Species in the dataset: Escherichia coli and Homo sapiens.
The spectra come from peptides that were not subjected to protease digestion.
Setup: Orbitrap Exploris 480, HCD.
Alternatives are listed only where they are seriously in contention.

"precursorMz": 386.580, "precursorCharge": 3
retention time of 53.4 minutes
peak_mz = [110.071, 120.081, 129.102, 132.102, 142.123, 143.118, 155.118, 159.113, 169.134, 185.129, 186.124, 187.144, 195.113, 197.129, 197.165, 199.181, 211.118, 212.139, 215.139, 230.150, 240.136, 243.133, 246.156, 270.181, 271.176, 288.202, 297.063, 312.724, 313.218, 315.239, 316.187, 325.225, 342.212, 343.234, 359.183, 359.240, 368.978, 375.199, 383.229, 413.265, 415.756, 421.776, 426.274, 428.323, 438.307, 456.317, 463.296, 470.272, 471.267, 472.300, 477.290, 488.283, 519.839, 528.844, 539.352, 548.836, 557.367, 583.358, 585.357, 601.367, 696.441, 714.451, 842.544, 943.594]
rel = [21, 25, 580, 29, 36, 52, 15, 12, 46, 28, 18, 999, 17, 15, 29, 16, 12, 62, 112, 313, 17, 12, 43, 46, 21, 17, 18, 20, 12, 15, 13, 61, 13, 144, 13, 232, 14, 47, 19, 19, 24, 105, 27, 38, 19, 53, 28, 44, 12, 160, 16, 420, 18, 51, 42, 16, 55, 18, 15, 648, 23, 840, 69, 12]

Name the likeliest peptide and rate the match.
- TLTKIIEARL - near certain

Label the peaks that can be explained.
  187.144 a(2)
  714.451 y(6)
  601.367 y(5)
  488.283 y(4)
  230.150 int. TK
  359.240 y(3)
  472.300 y(8)^2+
  343.234 int. LTK
  215.139 b(2)
  421.776 y(7)^2+
  842.544 y(7)
  212.139 int. TK-H2O
  325.225 int. LTK-H2O
  557.367 b(5)
  456.317 int. LTKI
  528.844 y(9)^2+
  270.181 b(5)-H2O^2+
  470.272 y(4)-H2O
  539.352 b(5)-H2O
  132.102 y(1)
  463.296 y(8)-H2O^2+
  426.274 b(4)-H2O
  696.441 y(6)-H2O
  271.176 y(2)-NH3
  413.265 y(7)-NH3^2+
  519.839 y(9)-H2O^2+
  583.358 y(5)-H2O
  288.202 y(2)
  197.129 b(2)-H2O
  342.212 y(3)-NH3
  316.187 b(3)
  943.594 y(8)
  243.133 int. IE